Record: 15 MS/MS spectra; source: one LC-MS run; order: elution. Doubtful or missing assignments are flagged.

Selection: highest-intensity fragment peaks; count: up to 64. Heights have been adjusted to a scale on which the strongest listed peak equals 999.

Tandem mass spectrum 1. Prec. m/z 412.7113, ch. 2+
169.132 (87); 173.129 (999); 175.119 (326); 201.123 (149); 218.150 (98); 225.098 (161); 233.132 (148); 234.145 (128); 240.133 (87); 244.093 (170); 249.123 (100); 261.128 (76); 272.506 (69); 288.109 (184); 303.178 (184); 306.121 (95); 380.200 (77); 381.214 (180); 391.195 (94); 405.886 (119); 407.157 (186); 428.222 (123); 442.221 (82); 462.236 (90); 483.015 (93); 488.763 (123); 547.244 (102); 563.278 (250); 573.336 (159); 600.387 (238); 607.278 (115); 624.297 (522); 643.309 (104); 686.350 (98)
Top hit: TVNEYAK
Assignment confidence: more likely than not
Close rivals: none in contention
Explained peaks: a2 173.129 | y5 624.297 | int NEY 407.157 | y3 381.214 | b2 201.123 | y2 218.150

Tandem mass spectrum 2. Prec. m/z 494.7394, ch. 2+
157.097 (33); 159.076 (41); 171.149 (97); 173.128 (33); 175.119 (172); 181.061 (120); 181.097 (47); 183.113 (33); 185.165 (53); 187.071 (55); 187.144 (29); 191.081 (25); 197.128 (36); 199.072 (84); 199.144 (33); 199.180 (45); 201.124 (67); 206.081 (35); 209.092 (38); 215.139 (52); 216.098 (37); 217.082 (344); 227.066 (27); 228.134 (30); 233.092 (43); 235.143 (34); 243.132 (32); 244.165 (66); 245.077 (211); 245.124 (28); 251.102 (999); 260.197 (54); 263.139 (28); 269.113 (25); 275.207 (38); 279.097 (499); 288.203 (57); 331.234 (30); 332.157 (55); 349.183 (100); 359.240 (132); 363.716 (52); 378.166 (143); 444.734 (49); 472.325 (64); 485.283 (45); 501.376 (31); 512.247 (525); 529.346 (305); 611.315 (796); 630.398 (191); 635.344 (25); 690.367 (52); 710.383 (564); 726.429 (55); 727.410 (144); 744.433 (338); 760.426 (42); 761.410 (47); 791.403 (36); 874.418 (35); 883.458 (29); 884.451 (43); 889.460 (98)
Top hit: DYVVYSSR
Assignment confidence: almost certain
Close rivals: none in contention
Chemical formula: C44H65N11O15
Error: -1.9 ppm
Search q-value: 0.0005
Source protein: FAD dependent oxidoreductase domain-containing protein (aq_707, O66924)
Species: Aquifex aeolicus
Explained peaks: a2 251.102 | y5 611.315 | y6 710.383 | y4 512.247 | b2 279.097 | y1 175.119 | b3 378.166 | y3 349.183 | int VV-CO 171.149 | y3-NH3 332.157 | int YV-CO 235.143 | int VV 199.144 | y2-NH3 245.124 | int YV 263.139

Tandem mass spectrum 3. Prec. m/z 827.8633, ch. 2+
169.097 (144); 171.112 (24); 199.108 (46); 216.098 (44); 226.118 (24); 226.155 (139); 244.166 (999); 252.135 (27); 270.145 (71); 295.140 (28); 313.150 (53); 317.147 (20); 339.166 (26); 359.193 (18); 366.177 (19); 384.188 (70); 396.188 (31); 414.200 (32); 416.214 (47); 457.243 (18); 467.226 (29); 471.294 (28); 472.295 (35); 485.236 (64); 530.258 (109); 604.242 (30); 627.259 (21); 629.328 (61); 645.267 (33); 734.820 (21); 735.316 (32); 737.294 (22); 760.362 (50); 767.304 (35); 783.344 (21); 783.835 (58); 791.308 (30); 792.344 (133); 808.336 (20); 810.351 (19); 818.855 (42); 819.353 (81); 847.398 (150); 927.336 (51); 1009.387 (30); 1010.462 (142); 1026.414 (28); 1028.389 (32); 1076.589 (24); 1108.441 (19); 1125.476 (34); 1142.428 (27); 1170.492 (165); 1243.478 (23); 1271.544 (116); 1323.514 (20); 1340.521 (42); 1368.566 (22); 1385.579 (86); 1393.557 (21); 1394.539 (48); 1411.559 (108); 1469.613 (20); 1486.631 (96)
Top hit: APTNTC(cam)YSMVNGDPK
Assignment confidence: almost certain
Close rivals: none in contention
Chemical formula: C68H107N19O25S2
Error: -0.4 ppm
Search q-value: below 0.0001
Source protein: Flavocytochrome C sulfide dehydrogenase (dhsU, O66598)
Species: Aquifex aeolicus
Explained peaks: y2 244.166 | y10 1170.492 | y8 847.398 | b2 169.097 | y9 1010.462 | y2-H2O 226.155 | y14++ 792.344 | y11 1271.544 | y5 530.258 | b13 1411.559 | y13 1486.631 | y12 1385.579 | precursor-NH3++ 819.353 | b3 270.145 | b4 384.188 | b5 485.236 | y6 629.328 | y14-NH3++ 783.835 | int PTN 313.150 | y7 760.362 | b13-NH3 1394.539 | y4 416.214 | int PT 199.108 | int TN 216.098 | precursor-H2O++ 818.855 | b10 1125.476 | b6 645.267 | int PTNT 414.200 | y13-H2O++ iso1 735.316 | b7-NH3 791.308 | b5-H2O 467.226 | int PTN-H2O 295.140 | b3-H2O 252.135 | int PT-CO 171.112 | int PTNTC(cam)Y 737.294 | y12-NH3 1368.566 | b13-H2O 1393.557 | y14-H2O++ 783.344 | b6-H2O 627.259 | y13-H2O++ 734.820 | y13-NH3 1469.613 | int TNT 317.147 | b7 808.336 | b4-H2O 366.177 | b10-NH3 1108.441 | a5 457.243 | y3 359.193

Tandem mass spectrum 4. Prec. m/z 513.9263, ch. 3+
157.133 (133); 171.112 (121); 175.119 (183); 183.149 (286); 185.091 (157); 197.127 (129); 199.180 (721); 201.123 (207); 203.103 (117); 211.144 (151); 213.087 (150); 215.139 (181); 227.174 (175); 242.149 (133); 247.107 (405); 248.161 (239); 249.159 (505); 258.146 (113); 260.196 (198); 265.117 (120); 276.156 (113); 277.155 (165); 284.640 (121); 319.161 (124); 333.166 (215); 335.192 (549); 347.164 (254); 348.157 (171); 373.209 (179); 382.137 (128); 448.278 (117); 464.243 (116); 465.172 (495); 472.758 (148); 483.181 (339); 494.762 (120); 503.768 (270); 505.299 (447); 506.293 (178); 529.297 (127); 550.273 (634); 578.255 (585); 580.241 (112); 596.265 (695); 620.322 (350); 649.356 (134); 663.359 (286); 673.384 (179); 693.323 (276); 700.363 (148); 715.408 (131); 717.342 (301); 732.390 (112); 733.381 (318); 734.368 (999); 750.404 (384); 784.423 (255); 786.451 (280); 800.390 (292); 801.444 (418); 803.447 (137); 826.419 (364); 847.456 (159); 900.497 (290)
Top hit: DEHTIPLNDGISTK
Assignment confidence: almost certain
Close rivals: none in contention
Chemical formula: C65H106N18O25
Error: -0.4 ppm
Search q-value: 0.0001
Source protein: DNA-directed RNA polymerase subunit beta' (rpoC, O67763)
Species: Aquifex aeolicus
Explained peaks: y7 734.368 | b5 596.265 | b5-H2O 578.255 | y3 335.192 | b4-H2O 465.172 | y5 505.299 | y6 620.322 | b4 483.181 | y7-NH3 717.342 | b6 693.323 | b6++ 347.164 | y2 248.161 | y8 847.456 | y9++ 472.758 | b3 382.137 | y10++ 529.297 | y4 448.278 | y9-NH3++ 464.243 | int GIS 258.146

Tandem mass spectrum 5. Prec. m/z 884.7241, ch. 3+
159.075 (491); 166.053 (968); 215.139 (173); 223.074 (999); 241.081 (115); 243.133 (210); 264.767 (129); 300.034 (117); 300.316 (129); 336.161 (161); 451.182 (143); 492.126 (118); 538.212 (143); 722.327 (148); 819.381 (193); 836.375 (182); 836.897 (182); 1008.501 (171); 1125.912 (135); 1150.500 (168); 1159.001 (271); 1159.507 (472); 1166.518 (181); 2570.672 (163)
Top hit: LEEEEQIKEGHTFTDEQASDLGM(ox)
Assignment confidence: highly likely
Close rivals: none in contention
Chemical formula: C110H170N28O46S
Error: -1.5 ppm
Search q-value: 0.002
Source protein: Succinyl-CoA ligase beta subunit (sucC1, O67330)
Species: Aquifex aeolicus
Explained peaks: y2 223.074 | y1 166.053 | y2-CH4SO 159.075 | b20++ iso1 1159.507 | b20++ 1159.001 | b2 243.133 | a2 215.139 | b20-NH3++ 1150.500 | y3 336.161 | y4 451.182 | y5 538.212

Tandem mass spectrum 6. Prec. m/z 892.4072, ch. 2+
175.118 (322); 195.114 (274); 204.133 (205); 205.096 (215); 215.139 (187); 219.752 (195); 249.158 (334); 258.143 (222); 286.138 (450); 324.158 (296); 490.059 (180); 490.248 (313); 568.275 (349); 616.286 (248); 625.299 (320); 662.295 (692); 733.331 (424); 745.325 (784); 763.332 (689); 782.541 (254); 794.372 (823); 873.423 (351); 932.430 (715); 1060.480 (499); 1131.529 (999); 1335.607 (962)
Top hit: GDLYGFAQAQAGDEDVK
Assignment confidence: almost certain
Close rivals: none in contention
Chemical formula: C77H114N20O29
Error: -3.5 ppm
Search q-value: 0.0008
Source protein: Uncharacterized protein aq_1241 (aq_1241, O67286)
Species: Aquifex aeolicus
Explained peaks: y11 1131.529 | y13 1335.607 | y9 932.430 | y6 662.295 | y10 1060.480 | b3 286.138 | y7 733.331 | y4 490.248 | a3 258.143 | int GF 205.096

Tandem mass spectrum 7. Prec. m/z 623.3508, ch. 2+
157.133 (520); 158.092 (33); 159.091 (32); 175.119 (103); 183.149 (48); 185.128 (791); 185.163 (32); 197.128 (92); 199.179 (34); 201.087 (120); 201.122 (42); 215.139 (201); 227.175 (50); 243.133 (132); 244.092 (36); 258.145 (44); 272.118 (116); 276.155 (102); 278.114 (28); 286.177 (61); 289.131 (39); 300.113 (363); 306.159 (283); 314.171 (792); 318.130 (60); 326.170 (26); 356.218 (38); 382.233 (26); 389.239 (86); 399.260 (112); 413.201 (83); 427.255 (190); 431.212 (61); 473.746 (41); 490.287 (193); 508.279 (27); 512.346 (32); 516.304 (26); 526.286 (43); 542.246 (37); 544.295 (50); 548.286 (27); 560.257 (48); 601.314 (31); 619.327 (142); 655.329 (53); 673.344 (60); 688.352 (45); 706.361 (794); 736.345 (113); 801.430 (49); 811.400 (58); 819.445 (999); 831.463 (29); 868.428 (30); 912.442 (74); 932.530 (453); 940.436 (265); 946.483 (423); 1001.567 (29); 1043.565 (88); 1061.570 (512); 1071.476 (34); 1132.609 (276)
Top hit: LAEILSETLEK
Assignment confidence: almost certain
Close rivals: none in contention
Chemical formula: C55H96N12O20
Error: +0.5 ppm
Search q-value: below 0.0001
Source protein: 4-hydroxy-tetrahydrodipicolinate reductase (dapB, O67061)
Species: Aquifex aeolicus
Explained peaks: y7 819.445 | y6 706.361 | b3 314.171 | b2 185.128 | a2 157.133 | y9 1061.570 | y8 932.530 | y10 1132.609 | int TL 215.139 | y4 490.287 | b4 427.255 | y5 619.327 | int EI 243.133 | int AE 201.087 | a4 399.260 | y2 276.155 | int TL-H2O 197.128 | y9-H2O 1043.565 | y3 389.239 | int LSET 431.212 | a3 286.177 | int SET 318.130 | int IL 227.175 | y7-H2O 801.430 | y6-H2O 688.352 | y2-H2O 258.145 | int LS 201.122 | int EIL 356.218 | int IL-CO 199.179 | y5-H2O 601.314

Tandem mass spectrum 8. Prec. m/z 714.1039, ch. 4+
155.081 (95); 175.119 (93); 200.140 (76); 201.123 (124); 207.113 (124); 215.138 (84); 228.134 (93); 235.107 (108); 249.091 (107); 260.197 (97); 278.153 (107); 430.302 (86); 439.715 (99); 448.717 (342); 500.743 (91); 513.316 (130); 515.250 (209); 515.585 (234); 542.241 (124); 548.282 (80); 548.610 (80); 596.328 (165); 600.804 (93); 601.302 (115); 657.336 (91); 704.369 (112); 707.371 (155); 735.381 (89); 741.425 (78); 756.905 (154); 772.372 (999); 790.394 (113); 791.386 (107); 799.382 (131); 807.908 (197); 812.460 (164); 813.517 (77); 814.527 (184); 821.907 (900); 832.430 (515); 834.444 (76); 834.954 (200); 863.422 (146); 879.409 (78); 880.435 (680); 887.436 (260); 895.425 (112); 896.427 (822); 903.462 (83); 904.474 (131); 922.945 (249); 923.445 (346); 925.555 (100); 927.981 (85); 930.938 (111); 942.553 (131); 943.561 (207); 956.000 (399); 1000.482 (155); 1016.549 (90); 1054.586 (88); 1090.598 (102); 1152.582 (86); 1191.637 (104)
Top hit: DVVHGVHIHGTNYNVMAIPGTVGYM(ox)R
Assignment confidence: highly likely
Close rivals: none in contention
Chemical formula: C125H193N37O36S2
Error: +0.5 ppm
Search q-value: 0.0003
Source protein: Cytochrome c oxidase subunit II (coxB2, O67936)
Species: Aquifex aeolicus
Explained peaks: b14++ 772.372 | b15++ 821.907 | y8 896.427 | y24+++ 880.435 | y8-CH4SO 832.430 | b17++ iso1 923.445 | y8++ 448.717 | b17++ 922.945 | b14+++ iso1 515.585 | b14+++ 515.250 | y7 799.382 | int TV 201.123 | y4 542.241 | b23+++ 790.394 | y8-H2O++ 439.715 | int PG 155.081 | y1 175.119 | y10-CH4SO 1016.549 | y7-CH4SO 735.381 | b11 1152.582 | y8-NH3 879.409

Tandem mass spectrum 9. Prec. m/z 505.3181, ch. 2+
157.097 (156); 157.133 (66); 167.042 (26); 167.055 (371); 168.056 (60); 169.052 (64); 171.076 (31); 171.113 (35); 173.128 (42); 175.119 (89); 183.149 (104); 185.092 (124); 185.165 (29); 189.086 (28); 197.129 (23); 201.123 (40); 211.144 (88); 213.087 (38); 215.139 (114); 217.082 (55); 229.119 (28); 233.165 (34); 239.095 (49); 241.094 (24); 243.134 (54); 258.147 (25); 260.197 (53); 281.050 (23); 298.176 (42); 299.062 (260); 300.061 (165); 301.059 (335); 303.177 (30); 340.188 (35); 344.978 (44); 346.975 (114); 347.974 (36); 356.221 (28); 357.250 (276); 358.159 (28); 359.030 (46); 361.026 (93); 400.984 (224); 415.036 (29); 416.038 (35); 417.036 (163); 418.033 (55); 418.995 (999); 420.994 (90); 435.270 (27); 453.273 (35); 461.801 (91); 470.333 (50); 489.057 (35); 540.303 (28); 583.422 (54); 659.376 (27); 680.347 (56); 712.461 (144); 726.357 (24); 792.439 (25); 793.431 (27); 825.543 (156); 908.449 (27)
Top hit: SPLELLPLK
Assignment confidence: almost certain
Close rivals: none in contention
Chemical formula: C48H84N10O13
Error: -0.3 ppm
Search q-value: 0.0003
Source protein: Glycine--tRNA ligase beta subunit (glyS, O67898)
Species: Aquifex aeolicus
Explained peaks: y3 357.250 | a2 157.097 | y7 825.543 | y6 712.461 | b2 185.092 | y8++ 461.801 | y5 583.422 | y2 260.197 | y4 470.333 | b3 298.176 | int PLE 340.188 | int PLEL 453.273 | b5 540.303 | int LEL 356.221

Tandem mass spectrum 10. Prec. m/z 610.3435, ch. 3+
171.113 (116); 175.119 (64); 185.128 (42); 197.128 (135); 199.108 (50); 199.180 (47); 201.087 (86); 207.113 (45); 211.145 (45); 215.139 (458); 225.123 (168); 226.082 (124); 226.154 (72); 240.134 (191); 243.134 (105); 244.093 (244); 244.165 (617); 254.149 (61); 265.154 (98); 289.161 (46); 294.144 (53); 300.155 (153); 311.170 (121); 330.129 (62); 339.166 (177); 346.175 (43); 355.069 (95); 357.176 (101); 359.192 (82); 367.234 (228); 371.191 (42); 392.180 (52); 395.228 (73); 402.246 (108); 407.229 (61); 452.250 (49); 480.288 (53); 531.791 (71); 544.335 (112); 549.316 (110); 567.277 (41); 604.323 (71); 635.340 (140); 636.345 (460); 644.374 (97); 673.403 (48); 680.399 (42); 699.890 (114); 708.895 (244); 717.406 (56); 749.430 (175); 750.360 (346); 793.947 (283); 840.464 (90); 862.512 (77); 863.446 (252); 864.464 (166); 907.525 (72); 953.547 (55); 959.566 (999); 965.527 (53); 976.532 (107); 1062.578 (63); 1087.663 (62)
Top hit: ELGIEAEKPLISFINR
Assignment confidence: almost certain
Close rivals: none in contention
Chemical formula: C83H137N21O25
Error: -0.4 ppm
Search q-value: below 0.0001
Source protein: Glycogen synthase (glgA, O66935)
Species: Aquifex aeolicus
Explained peaks: y8 959.566 | y5 636.345 | a2 215.139 | y14++ 793.947 | y12++ 708.895 | y6 749.430 | b2-H2O 225.123 | b3 300.155 | int LG 171.113 | y12-H2O++ 699.890 | y9++ 544.335 | y4 549.316 | y3 402.246 | b2 243.134 | y11++ 644.374 | int EA 201.087 | y7 862.512 | b4-H2O 395.228 | int KP 226.154 | b10-H2O++ 531.791 | y1 175.119 | b10-H2O 1062.578 | y9 1087.663 | int EAE 330.129 | y8++ 480.288 | y2 289.161 | int PL 211.145 | int GIEA 371.191
Likely co-fragmented peptide: ENLLDYIDPK (2+, m/z 610.31): b2 244.093 | y2 244.165 | b3 357.176 | y3 359.192 | y5 635.340 | y7 863.446 | y8 976.532

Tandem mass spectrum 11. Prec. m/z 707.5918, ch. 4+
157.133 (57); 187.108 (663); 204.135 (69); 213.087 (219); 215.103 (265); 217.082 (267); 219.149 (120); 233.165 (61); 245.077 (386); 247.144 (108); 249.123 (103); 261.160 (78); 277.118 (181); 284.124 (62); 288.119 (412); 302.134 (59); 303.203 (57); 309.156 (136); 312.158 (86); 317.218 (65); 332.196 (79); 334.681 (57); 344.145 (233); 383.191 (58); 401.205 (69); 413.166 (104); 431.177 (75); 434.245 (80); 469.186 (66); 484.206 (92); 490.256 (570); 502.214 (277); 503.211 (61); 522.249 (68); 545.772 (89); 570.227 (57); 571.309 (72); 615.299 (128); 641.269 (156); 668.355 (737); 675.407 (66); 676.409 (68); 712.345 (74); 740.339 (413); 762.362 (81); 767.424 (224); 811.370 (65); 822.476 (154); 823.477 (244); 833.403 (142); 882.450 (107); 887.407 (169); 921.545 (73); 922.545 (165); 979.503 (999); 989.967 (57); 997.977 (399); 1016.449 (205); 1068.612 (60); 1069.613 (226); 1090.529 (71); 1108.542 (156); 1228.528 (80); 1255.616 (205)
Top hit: DVSEAIFAPPNC(cam)TAVFEPDVPHMGVK
Assignment confidence: almost certain
Close rivals: none in contention
Chemical formula: C126H191N31O39S2
Error: +0.9 ppm
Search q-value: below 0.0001
Source protein: Myo-inositol-1-phosphate synthase GAPDH-like domain-containing protein (aq_1763, O67641)
Species: Aquifex aeolicus
Explained peaks: y9 979.503 | y6 668.355 | a2 187.108 | y9++ 490.256 | int SEA 288.119 | y18++ 997.977 | b5 502.214 | int SE 217.082 | b2 215.103 | y7 767.424 | int PD 213.087 | y11 1255.616 | int FE 277.118 | int PPNC(cam)TA 641.269 | y10 1108.542 | b8 833.403 | int PPN 309.156 | b6 615.299 | int VF-CO 219.149 | int VF 247.144 | y8 882.450 | b4-H2O 413.166 | int FE-CO 249.123 | b5-H2O 484.206 | y10-H2O++ 545.772 | int PDV 312.158 | b7 762.362 | y4 434.245 | int AIF 332.196 | int IF 261.160 | b4 431.177 | y10-H2O 1090.529 | int SEAI 401.205 | int PHMGV 522.249 | int PPNC(cam) 469.186 | b3-H2O 284.124 | int IF-CO 233.165 | b3 302.134 | y6++ 334.681 | y3 303.203
Likely co-fragmented peptide: DEVFVFSTGIIGK (2+, m/z 706.38): y2 204.135 | b2 245.077 | y3 317.218 | b3 344.145 | y7 675.407 | y8 822.476 | y9 921.545 | y10 1068.612

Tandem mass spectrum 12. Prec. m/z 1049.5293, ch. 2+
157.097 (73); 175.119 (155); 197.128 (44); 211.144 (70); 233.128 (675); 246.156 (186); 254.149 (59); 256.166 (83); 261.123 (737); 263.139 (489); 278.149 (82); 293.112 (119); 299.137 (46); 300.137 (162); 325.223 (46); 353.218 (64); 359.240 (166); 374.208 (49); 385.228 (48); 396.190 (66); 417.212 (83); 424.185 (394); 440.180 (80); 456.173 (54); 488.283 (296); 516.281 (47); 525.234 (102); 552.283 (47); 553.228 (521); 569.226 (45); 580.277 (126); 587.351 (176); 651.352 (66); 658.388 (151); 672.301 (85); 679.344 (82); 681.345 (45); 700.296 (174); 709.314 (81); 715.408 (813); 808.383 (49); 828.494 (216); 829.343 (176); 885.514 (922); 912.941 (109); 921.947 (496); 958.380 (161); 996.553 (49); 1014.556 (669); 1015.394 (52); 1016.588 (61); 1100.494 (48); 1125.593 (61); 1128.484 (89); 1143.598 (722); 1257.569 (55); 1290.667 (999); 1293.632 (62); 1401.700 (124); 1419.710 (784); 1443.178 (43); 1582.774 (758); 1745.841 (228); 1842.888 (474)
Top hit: VGVPYYEFEEGLGAVEIAR
Assignment confidence: almost certain
Close rivals: none in contention
Chemical formula: C97H144N22O30
Error: +1.0 ppm
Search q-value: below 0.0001
Source protein: Signal recognition particle protein (ffh, O67615)
Species: Aquifex aeolicus
Explained peaks: y12 1290.667 | y9 885.514 | y7 715.408 | y13 1419.710 | y14 1582.774 | int PY 261.123 | y11 1143.598 | int PY-CO 233.128 | y10 1014.556 | int PYYE 553.228 | y16++ 921.947 | y16 1842.888 | int PYY 424.185 | y4 488.283 | y15 1745.841 | y8 828.494 | y2 246.156 | int PYYEFE 829.343 | y5 587.351 | int PYYEF 700.296 | y3 359.240 | y1 175.119 | y6 658.388 | y13-H2O 1401.700 | int YE 293.112 | y16-H2O++ 912.941 | b3 256.166 | int GVPY 417.212 | b6 679.344 | int YEF 440.180 | b2 157.097 | a6 651.352 | b4 353.218 | y11-H2O 1125.593 | int GVP 254.149 | int YYE 456.173 | y10-H2O 996.553 | b7 808.383 | b5 516.281 | a4 325.223 | int YEFE 569.226 | int VP 197.128

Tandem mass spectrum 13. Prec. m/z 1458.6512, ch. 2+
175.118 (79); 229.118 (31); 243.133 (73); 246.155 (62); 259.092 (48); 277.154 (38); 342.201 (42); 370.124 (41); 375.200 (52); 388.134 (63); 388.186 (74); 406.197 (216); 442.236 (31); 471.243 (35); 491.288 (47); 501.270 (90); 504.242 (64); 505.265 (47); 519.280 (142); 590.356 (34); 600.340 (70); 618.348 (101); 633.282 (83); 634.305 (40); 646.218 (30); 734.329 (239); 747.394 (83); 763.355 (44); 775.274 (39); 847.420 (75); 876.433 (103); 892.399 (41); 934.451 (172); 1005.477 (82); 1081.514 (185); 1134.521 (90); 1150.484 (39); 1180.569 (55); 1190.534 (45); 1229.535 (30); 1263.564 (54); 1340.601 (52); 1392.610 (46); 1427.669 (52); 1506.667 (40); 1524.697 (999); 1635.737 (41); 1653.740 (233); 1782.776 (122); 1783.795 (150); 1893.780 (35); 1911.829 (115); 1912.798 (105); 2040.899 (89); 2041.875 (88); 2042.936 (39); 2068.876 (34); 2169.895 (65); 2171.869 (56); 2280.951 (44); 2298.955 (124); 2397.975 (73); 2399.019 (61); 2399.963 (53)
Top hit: ELYLVEEEEEEPSC(cam)VFSLTEEEAR
Assignment confidence: almost certain
Close rivals: none in contention
Chemical formula: C125H190N28O50S
Error: -1.0 ppm
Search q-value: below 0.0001
Source protein: RCK C-terminal domain-containing protein (aq_2028, O67822)
Species: Aquifex aeolicus
Explained peaks: y13 1524.697 | y6 734.329 | y14 1653.740 | b3 406.197 | y9 1081.514 | y8 934.451 | b4 519.280 | y19 2298.955 | y15 1782.776 | y16 1911.829 | b7 876.433 | b5 618.348 | b9 1134.521 | b4-H2O 501.270 | y17 2040.899 | b6 747.394 | y5 633.282 | b8 1005.477 | y1 175.118 | y7 847.420 | b3-H2O 388.186 | b2 243.133 | b5-H2O 600.340 | y18 2169.895 | y4 504.242 | int EEE 388.134 | y2 246.155 | y10 1180.569 | b10 1263.564 | y11 1340.601 | y3 375.200 | y12 1427.669 | int EE 259.092 | a4 491.288 | int YLVE 505.265 | b11 1392.610 | y19-H2O 2280.951 | int LVE 342.201 | y14-H2O 1635.737 | int EEE-H2O 370.124 | y13-H2O 1506.667 | int LY 277.154 | y16-H2O 1893.780 | int LVEE 471.243 | a5 590.356 | int VE 229.118

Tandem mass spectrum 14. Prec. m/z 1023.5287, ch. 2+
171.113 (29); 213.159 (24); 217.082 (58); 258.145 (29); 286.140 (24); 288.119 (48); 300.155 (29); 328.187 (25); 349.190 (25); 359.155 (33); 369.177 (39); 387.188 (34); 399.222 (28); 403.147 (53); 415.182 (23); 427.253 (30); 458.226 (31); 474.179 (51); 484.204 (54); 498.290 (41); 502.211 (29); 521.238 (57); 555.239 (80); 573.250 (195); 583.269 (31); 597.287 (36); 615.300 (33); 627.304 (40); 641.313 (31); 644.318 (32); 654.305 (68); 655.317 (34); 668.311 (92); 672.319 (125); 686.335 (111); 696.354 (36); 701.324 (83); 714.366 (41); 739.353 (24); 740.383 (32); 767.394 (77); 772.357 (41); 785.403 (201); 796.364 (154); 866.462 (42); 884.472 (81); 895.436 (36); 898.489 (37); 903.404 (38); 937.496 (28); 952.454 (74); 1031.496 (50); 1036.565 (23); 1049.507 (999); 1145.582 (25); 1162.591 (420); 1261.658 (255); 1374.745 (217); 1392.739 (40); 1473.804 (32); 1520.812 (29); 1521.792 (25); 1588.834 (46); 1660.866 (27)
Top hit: VASEADVLVLPGVGAFGDAMK
Assignment confidence: almost certain
Close rivals: none in contention
Chemical formula: C91H148N22O29S
Error: -3.7 ppm
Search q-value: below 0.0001
Source protein: Imidazole glycerol phosphate synthase subunit HisH (hisH, O66943)
Species: Aquifex aeolicus
Explained peaks: y11 1049.507 | y12 1162.591 | y13 1261.658 | y14 1374.745 | b8 785.403 | b6 573.250 | y8 796.364 | b7 672.319 | y6 668.311 | b9 884.472 | b6-H2O 555.239 | b8-H2O 767.394 | y10 952.454 | b7-H2O 654.305 | int SE 217.082 | y5 521.238 | int SEAD 403.147 | y11-H2O 1031.496 | int ASE 288.119 | y16 1588.834 | b9-H2O 866.462 | b4-H2O 369.177 | y9 895.436 | b4 387.188 | int ASEA 359.155 | y15 1473.804 | b5 458.226 | int DVLV 427.253 | b2 171.113 | b3 258.145 | int ADVL 399.222 | int DVL 328.187 | y3 349.190 | int VL 213.159 | int ADV 286.140 | int EADV 415.182

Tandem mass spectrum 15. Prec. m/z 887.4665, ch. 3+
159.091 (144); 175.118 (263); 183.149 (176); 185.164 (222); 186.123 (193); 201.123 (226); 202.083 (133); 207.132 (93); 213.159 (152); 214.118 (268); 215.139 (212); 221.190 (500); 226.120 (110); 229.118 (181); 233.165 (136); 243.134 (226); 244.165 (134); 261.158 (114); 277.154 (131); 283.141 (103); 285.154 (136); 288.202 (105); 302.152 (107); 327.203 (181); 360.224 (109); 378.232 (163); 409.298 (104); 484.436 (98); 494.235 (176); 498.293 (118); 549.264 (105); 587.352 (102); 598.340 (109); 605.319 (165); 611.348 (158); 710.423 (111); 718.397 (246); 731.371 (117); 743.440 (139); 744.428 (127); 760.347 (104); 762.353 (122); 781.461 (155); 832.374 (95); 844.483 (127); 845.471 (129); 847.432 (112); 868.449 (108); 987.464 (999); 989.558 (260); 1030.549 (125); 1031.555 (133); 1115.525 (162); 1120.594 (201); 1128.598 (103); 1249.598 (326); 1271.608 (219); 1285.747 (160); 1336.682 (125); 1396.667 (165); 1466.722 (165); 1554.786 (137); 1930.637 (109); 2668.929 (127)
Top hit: NVLVNAVAPGFIETDMTAVLSEEIK
Assignment confidence: highly likely
Close rivals: none in contention
Chemical formula: C118H194N28O39S
Error: -0.1 ppm
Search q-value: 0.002
Source protein: 3-oxoacyl-[acyl-carrier-protein] reductase FabG (fabG, O67610)
Species: Aquifex aeolicus
Explained peaks: b2 214.118 | y9 989.558 | y6 718.397 | y10 1120.594 | a2 186.123 | b3 327.203 | y5 605.319 | b6 611.348 | b8 781.461 | y12 1336.682 | b7 710.423

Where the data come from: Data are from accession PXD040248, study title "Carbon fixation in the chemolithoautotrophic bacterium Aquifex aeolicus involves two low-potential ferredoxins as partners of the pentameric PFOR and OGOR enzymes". The sample was obtained from Aquifex aeolicus. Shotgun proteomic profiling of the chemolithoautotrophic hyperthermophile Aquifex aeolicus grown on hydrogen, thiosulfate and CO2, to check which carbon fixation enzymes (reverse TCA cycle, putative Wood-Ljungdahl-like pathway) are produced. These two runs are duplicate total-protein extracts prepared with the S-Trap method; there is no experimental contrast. Conditions of this sample: strain: VF5; material: cells; medium: SME mineral medium with thiosulfate under H2/CO2; time: late exponential phase; extract: total protein extract (5% SDS), S-Trap digestion. enzyme=trypsin. These are HCD spectra acquired on Q Exactive.